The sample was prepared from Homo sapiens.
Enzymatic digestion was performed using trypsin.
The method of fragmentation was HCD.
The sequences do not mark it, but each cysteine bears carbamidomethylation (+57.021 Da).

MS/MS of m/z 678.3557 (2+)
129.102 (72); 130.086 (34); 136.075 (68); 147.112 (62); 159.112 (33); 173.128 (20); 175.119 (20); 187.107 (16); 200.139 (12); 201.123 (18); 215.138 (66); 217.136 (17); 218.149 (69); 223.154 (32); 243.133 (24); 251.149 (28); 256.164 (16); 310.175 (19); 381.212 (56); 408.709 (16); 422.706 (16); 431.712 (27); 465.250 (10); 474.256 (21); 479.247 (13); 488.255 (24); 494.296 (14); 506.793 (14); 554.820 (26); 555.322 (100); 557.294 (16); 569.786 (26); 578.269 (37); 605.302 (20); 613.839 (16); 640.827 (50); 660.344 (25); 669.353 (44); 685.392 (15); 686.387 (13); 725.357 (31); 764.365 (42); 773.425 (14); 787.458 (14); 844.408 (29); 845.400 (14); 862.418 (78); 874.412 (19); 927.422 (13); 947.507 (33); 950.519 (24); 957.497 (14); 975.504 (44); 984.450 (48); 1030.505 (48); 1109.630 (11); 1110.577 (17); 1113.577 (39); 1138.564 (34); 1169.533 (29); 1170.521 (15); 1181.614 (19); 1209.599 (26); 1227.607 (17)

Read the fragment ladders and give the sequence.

With m/z 678.3557 and charge 2+, the precursor has a neutral mass of 1354.697 Da.

y series, C-terminal residue first, counted from water plus a proton (19.018):
y1 147.112: +128.094 = K
y2 218.149: +71.037 = A
y3 381.212: +163.063 = Y
y4 494.296: +113.084 = L/I
y6 787.458: +293.162 = tentatively H + R, order unknown
y7 950.519: +163.061 = Y
y8 1113.577: +163.058 = Y
Mass difference, last y ion to MH+: 242.13 = tentatively E + L/I, or K + N, order unknown

b series, read from the N-terminus, beginning at a proton (1.007):
b2 243.133: +242.126 = tentatively E + L/I, or K + N, order unknown
b(n) 725.357: +482.224 = residues not identified by this step
b(n) 862.418: +137.061 = H
b(n) 975.504: +113.086 = L/I
b(n) 1138.564: +163.060 = Y
b(n) 1209.599: +71.035 = A
The gap from the last b ion to the whole peptide (MH+, less water) is 128.09, which corresponds to K

Across the two ladders, b 725.357 to the complement of y 787.458: 156.10 = R

Together the steps give [242.126 Da]YYRHLYAK, with each open stretch written as its mass. Read L as L or I.

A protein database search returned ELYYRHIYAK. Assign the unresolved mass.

- EL: calculated 242.127, observed 242.126
Total: 1354.703 Da calculated, 1354.697 Da from the precursor.

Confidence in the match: 0.99
Labelled peaks:
- y1 +K, 147.112
- y2 +A, 218.149
- y3 +Y, 381.212
- y4 +I, 494.296
- y6 +RH, 787.458
- y7 +Y, 950.519
- y8 +Y, 1113.577
- y8++, 557.294
- y9++ +L, 613.839
- b2 +EL, 243.133
- b5 +YYR, 725.357
- b6 +H, 862.418
- b6++, 431.712
- b7 +I, 975.504
- b7++, 488.255
- b8 +Y, 1138.564
- b8++, 569.786
- b9 +A, 1209.599
- b9++, 605.302
- y1-H2O, 129.102
- y1-NH3, 130.086
- y2-H2O, 200.139
- y2-NH3, 201.123
- b6-H2O, 844.408
- b6-H2O++, 422.706
- b7-H2O, 957.497
- b7-H2O++, 479.247
- a2, 215.138
- a7, 947.507
- a8, 1110.577
- a9, 1181.614
- parent-H2O++, 669.353
- internal-HI-CO, 223.154
- internal-HI, 251.149
- imm(Y), 136.075